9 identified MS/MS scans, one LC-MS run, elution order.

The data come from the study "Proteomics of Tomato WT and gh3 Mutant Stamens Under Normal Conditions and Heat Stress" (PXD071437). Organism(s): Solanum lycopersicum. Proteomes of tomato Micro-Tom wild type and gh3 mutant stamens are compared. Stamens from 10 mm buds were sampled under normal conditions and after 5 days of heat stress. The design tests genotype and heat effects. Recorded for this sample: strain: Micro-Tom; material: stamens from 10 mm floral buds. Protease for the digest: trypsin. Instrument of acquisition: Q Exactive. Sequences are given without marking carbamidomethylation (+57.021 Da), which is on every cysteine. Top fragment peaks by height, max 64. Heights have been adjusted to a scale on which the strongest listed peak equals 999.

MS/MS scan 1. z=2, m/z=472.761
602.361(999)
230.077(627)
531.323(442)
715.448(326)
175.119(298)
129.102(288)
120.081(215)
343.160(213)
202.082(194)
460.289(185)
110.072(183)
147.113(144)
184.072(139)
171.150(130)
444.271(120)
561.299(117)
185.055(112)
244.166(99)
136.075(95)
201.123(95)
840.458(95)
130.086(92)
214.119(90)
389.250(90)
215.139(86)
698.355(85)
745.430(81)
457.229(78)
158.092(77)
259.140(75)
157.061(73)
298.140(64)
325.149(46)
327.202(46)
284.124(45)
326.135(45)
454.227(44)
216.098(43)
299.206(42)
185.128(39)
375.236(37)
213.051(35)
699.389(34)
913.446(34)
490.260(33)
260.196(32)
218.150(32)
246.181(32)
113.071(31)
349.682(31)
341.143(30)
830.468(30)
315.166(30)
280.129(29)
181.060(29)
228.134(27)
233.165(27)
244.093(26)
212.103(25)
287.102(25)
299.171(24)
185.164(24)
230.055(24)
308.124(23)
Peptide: NDIAAAITR
How sure: near certain, 99%
Fragment matches:
y1: 175.119
y3: 389.250
y4: 460.289
y5: 531.323
y6: 602.361
y7: 715.448
y8: 830.468
b2: 230.077
b3: 343.160
y1-NH3: 158.092
y2-NH3: 259.140
b2-NH3: 213.051
b3-H2O: 325.149
b3-NH3: 326.135
a2: 202.082
a3: 315.166
IA internal: 185.128
AAA internal: 214.119
IT internal: 215.139
IAAA internal: 327.202

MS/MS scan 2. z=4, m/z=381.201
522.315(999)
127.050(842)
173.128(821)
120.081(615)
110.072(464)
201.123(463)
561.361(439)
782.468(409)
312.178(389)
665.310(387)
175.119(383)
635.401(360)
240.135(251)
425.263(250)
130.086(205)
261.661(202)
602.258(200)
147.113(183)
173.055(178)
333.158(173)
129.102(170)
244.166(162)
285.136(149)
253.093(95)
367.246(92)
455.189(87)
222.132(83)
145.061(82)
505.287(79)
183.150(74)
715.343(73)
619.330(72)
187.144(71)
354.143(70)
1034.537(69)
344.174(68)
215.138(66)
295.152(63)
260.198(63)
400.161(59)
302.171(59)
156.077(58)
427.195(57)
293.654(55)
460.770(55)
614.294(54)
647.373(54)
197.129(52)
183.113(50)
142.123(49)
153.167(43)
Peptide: GDITTDHFLPIHR
How sure: near certain, 99%
Fragment matches:
y1: 175.119
y2: 312.178
y3: 425.263
y4: 522.315
y4^2: 261.661
y5: 635.401
y6: 782.468
b2: 173.055
y2-NH3: 295.152
y4-NH3: 505.287
a2: 145.061
IT-CO internal: 187.144
IT-H2O internal: 197.129
IT internal: 215.138
DH internal: 253.093
HF internal: 285.136
TDH internal: 354.143
DHF internal: 400.161
TTDH internal: 455.189
imm. H: 110.072
imm. F: 120.081

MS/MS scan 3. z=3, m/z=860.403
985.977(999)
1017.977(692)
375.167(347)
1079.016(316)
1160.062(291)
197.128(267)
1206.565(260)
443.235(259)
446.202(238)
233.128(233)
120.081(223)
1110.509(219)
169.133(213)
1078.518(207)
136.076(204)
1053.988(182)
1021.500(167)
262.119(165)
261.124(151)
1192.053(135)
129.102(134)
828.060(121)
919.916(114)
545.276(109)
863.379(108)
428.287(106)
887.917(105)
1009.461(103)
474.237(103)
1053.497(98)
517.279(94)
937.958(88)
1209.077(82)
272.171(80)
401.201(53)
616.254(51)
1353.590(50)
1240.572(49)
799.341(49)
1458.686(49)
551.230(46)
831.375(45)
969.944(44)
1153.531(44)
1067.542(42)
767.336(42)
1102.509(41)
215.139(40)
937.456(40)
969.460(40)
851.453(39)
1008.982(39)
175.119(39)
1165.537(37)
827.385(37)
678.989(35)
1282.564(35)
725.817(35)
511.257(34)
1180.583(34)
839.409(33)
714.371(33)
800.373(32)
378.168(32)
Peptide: VPYNAPVIQFSSWM[Oxidation]GGDRDGNPR
How sure: very likely, 90%
Fragment matches:
y1: 175.119
y2: 272.171
y4: 443.235
y6: 714.371
y13^2: 725.817
y14^2: 799.341
y15^2: 863.379
y16^2: 919.916
y17^2: 969.460
y18^2: 1017.977
y19^2: 1053.497
y20^2: 1110.509
y21^2: 1192.053
y22^2: 1240.572
y22^3: 827.385
b2: 197.128
b4: 474.237
b5: 545.276
y15-CH4SO^2: 831.375
y16-CH4SO^2: 887.917
y17-CH4SO^2: 937.456
y18-CH4SO^2: 985.977
y18-H2O^2: 1008.982
y18-NH3^2: 1009.461
y19-CH4SO^2: 1021.500
y20-CH4SO^2: 1078.518
a2: 169.133
a5: 517.279
PYN internal: 375.167
PYNA internal: 446.202
imm. F: 120.081
imm. Y: 136.076
y17-CH4SO^2 isotope: 937.958
y20-CH4SO^2 isotope: 1079.016

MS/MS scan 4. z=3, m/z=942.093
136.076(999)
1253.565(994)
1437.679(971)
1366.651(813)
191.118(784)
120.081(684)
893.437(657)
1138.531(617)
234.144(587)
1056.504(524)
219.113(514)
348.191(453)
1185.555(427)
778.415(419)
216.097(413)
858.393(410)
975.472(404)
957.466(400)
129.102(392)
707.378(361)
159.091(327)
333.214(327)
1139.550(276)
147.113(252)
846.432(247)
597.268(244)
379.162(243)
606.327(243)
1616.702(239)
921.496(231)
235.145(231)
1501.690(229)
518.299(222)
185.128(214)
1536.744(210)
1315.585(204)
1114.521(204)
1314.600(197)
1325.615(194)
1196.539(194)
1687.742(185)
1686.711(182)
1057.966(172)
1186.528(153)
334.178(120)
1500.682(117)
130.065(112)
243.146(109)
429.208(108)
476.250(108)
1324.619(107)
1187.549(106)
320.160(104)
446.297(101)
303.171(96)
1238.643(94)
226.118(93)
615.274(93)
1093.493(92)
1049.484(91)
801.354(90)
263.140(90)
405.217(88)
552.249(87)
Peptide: AFTNYLGENKADWEEYDATCLVSK
How sure: near certain, 99%
Fragment matches:
y1: 147.113
y2: 234.144
y3: 333.214
y4: 446.297
y5: 606.327
y6: 707.378
y7: 778.415
y8: 893.437
y9: 1056.504
y10: 1185.555
y11: 1314.600
y12: 1500.682
y14: 1686.711
y18^2: 1057.966
y19^2: 1114.521
b2: 219.113
b3: 320.160
b5: 597.268
b12: 1324.619
y1-H2O: 129.102
y20-NH3^2: 1187.549
a2: 191.118
TN internal: 216.097
NK internal: 243.146
YLG internal: 334.178
TNY internal: 379.162
GENK internal: 429.208
imm. F: 120.081
imm. Y: 136.076
imm. W: 159.091
Likely interfering peptide: LAYVALDYEQEIETAR, charge 2, m/z 942.47; its peaks: b2 185.128, b3 348.191, y4 476.250, b5 518.299, y7 846.432, y8 975.472, y9 1138.531, y10 1253.565, y11 1366.651, y12 1437.679

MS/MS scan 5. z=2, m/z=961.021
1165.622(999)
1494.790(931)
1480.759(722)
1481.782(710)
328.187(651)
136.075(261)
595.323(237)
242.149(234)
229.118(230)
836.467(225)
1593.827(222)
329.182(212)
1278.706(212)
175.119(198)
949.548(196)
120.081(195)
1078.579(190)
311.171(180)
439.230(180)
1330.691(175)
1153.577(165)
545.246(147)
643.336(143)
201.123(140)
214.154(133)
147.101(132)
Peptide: LDVLSDLSEIQLGVTYR
How sure: near certain, 99%
Fragment matches:
y1: 175.119
y3: 439.230
y5: 595.323
y7: 836.467
y8: 949.548
y10: 1165.622
y11: 1278.706
y13: 1480.759
b2: 229.118
b3: 328.187
b6: 643.336
a2: 201.123
IQ-CO internal: 214.154
IQ internal: 242.149
imm. Y: 136.075

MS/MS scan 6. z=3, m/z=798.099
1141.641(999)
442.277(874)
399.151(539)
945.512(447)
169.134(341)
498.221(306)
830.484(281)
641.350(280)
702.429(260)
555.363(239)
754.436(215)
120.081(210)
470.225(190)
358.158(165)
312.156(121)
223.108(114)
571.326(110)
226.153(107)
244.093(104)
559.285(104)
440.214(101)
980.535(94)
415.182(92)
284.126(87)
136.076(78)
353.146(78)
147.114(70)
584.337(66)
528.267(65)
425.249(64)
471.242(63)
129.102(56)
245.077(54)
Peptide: LLDELGIPGEDVPVDQFIPLGR
How sure: very likely, 90%
Fragment matches:
y4: 442.277
y5: 555.363
y6: 702.429
y7: 830.484
y8: 945.512
y10: 1141.641
y10^2: 571.326
b4: 471.242
b5: 584.337
b6: 641.350
b7: 754.436
y4-NH3: 425.249
DQ internal: 244.093
DE internal: 245.077
PGE internal: 284.126
DVP internal: 312.156
LDE internal: 358.158
PGED internal: 399.151
DELG internal: 415.182
PVDQ internal: 440.214
PGEDV internal: 498.221
imm. F: 120.081

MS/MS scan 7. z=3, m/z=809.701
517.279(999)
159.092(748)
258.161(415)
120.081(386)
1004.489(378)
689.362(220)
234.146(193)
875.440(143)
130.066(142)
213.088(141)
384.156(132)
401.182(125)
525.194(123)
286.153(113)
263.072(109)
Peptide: WVDFFDPDSQSVEWATPWSK
How sure: very likely, 90%
Fragment matches:
y2: 234.146
y4: 517.279
y6: 689.362
y7: 875.440
y8: 1004.489
b2: 286.153
b3: 401.182
a2: 258.161
DP internal: 213.088
DFFD internal: 525.194
imm. F: 120.081
imm. W: 159.092

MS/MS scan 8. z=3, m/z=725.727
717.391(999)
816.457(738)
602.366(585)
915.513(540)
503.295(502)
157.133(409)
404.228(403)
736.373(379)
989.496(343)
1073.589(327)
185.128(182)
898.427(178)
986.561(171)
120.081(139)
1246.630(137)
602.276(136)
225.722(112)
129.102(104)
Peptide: AIIDKGFDELSGLVDVVASAR
How sure: near certain, 99%
Fragment matches:
y4: 404.228
y5: 503.295
y6: 602.366
y7: 717.391
y8: 816.457
y10: 986.561
y11: 1073.589
b2: 185.128
b9: 989.496
b12: 1246.630
a2: 157.133
imm. F: 120.081

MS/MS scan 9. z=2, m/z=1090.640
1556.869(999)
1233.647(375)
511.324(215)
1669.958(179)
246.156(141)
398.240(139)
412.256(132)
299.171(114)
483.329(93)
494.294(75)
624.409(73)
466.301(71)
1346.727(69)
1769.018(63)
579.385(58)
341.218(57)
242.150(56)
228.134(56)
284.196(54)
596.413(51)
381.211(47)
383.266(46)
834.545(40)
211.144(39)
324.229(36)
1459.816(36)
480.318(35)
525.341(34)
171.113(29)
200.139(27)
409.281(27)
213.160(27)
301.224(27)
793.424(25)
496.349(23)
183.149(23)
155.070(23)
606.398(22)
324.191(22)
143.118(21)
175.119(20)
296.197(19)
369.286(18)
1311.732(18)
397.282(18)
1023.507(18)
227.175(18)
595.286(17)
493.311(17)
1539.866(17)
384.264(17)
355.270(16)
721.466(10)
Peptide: LGIQVLPLLPITEVVFSDAR
How sure: near certain, 99%
Fragment matches:
y1: 175.119
y2: 246.156
y5: 595.286
y7: 793.424
y9: 1023.507
y11: 1233.647
y12: 1346.727
y13: 1459.816
y14: 1556.869
y15: 1669.958
y16: 1769.018
b2: 171.113
b3: 284.196
b4: 412.256
b5: 511.324
b6: 624.409
b7: 721.466
b8: 834.545
b5-H2O: 493.311
b5-NH3: 494.294
b6-H2O: 606.398
a2: 143.118
a4: 384.264
a5: 483.329
a6: 596.413
LP-CO internal: 183.149
QV-CO internal: 200.139
LP internal: 211.144
VL internal: 213.160
LL internal: 227.175
QV internal: 228.134
IQ internal: 242.150
GIQ internal: 299.171
LPL internal: 324.229
IQV internal: 341.218
GIQV internal: 398.240